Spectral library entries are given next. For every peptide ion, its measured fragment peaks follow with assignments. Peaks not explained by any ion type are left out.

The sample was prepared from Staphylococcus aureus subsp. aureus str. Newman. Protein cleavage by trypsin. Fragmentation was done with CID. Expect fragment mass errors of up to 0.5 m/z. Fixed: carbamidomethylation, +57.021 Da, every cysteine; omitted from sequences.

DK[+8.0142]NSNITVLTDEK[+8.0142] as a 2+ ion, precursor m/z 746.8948
(266.2,16) <y2-H2O>, (284.2,32) <y2>, (500.3,36) <y4>
(613.4,90) <y5>, (621.3,63) <y11 2+>, (663.4,14) <b6-NH3>
(680.4,48) <b6>, (712.5,29) <y6>, (737.8,68) <parent-H2O 2+>
(813.5,100) <y7>, (862.5,11) <b8-H2O>, (863.6,12) <b8-NH3>
(880.6,35) <b8>, (926.6,49) <y8>, (927.6,11) <y8 M+1>
(976.6,11) <b9-NH3>, (993.7,36) <b9>, (1040.8,30) <y9>
(1127.7,61) <y10>, (1192.7,18) <b11-NH3>, (1209.8,62) <b11>
(1241.7,94) <y11>, (1242.7,13) <y11 M+1>, (1338.8,13) <b12>
Reliability: almost certain, 99%

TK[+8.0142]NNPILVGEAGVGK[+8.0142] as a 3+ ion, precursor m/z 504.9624
(362.7,19) <y8 2+>, (395.3,36) <b7 2+>, (419.3,17) <y9 2+>
(422.3,13) <y5-NH3>, (444.8,53) <b8 2+>, (473.3,8) <b9 2+>
(568.4,11) <y6>, (573.5,11) <b11 2+>, (625.4,100) <y7>
(642.5,12) <b13-H2O 2+>, (651.4,41) <b13 2+>, (676.5,26) <b6>
(724.5,55) <y8>, (789.6,19) <b7>, (837.5,74) <y9>
Reliability: almost certain, 99%

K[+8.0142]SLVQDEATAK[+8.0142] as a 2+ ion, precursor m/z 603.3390
(206.1,3) <b2-H2O>, (226.2,4) <y2>, (319.2,3) <b3-H2O>
(327.3,3) <y3>, (398.3,9) <y4>, (418.4,4) <b4-H2O>
(436.4,5) <b4>, (509.4,4) <y5-H2O>, (527.3,21) <y5>
(528.2,3) <y5 M+1>, (564.5,5) <b5>, (594.2,100) <parent-H2O 2+>
(642.4,14) <y6>, (661.5,5) <b6-H2O>, (679.4,17) <b6>
(753.4,7) <y7-NH3>, (770.5,29) <y7>, (790.4,4) <b7-H2O>
(791.5,5) <b7-NH3>, (808.4,9) <b7>, (869.5,31) <y8>
(980.7,8) <b9>, (981.7,4) <b9 M+1>, (982.6,22) <y9>
(983.6,4) <y9 M+1>, (1033.6,5) <b10-H2O>, (1051.6,18) <b10>
(1052.7,4) <b10 M+1>, (1069.6,69) <y10>, (1070.6,6) <y10 M+1>
Reliability: almost certain, 99%

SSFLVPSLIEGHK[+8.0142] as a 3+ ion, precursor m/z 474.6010
(175.1,4) <b2>, (304.1,7) <b3-H2O>, (416.5,24) <b8 2+>
(417.2,3) <b4-H2O>, (435.3,3) <b4>, (444.7,13) <y8 2+>
(494.3,17) <y9 2+>, (534.4,2) <b5>, (550.8,34) <y10 2+>
(591.5,3) <y5>, (624.4,100) <y11 2+>, (667.9,6) <y12 2+>
(888.6,6) <y8>
Reliability: almost certain, 99%